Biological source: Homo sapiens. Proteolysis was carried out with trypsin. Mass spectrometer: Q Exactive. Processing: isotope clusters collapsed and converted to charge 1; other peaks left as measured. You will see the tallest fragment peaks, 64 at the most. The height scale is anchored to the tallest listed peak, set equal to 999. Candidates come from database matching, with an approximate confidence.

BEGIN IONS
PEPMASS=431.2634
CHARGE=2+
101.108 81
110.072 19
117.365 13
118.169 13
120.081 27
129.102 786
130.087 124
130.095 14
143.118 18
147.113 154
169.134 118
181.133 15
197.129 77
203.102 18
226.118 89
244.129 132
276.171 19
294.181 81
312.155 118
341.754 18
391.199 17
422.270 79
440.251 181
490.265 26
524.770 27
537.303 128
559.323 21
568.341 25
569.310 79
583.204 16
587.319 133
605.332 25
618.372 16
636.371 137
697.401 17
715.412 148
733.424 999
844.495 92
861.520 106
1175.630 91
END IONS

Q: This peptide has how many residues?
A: Peptide length = 7 residues.

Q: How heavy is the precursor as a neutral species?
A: It comes to 860.512 Da, via (m/z − 1.00728) × 2.

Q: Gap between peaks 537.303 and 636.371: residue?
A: Observed difference: 99.068. Matching residue: valine (V). Residue mass: 99.068.

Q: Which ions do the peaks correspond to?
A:
- y1 +K, 147.113
- y2 +F, 294.181
- y4 +DK, 537.303
- y5 +V, 636.371
- y6 +P, 733.424
- b4, 440.251
- b5 +K, 568.341
- b6 +F, 715.412
- y1-H2O, 129.102
- y1-NH3, 130.087
- y2-H2O, 276.171
- b6-H2O, 697.401
- a1, 101.108
- p, 861.520
- int. PV-CO, 169.134
- int. PV, 197.129
- int. DK, 244.129
- int. PVD, 312.155
- int. DKF, 391.199
- int. VDKF, 490.265
- int. PVDKF, 587.319
- Imm-F, 120.081

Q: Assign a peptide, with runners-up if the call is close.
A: KPVDKFK
Match confidence: 99%

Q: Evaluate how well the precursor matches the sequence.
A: m/z calculated: 431.2633. Resulting error: +0.3 ppm.

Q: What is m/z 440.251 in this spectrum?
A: The ion b4 accounts for m/z 440.251: the first 4 residues (KPVD), charge 1+.

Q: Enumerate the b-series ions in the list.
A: b4, b5 and b6.

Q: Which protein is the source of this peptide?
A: Lactotransferrin (LTF, P02788), residues 256 to 262.